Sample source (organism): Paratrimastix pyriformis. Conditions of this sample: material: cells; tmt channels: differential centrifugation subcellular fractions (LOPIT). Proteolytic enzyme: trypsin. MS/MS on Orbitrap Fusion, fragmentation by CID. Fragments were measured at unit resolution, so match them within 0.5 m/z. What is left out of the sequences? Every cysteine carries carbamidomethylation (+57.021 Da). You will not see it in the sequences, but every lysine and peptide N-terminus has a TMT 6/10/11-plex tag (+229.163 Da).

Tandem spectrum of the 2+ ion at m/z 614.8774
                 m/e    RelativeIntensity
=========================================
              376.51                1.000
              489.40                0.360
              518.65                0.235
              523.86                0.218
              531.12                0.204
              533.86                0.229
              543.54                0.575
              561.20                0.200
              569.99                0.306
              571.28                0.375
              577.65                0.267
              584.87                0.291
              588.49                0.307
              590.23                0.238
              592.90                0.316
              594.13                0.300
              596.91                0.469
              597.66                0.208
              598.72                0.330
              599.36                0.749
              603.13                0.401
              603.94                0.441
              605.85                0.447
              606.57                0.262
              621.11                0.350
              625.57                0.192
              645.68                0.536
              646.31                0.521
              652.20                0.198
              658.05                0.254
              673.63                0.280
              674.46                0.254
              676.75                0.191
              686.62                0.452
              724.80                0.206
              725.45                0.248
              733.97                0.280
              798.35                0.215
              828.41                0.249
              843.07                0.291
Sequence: LLDDALALR
Est. probability: 0.80
Fragment annotation: y5 = 543.54; b3 = 571.28; prec-18(2+) = 605.85; b4 = 686.62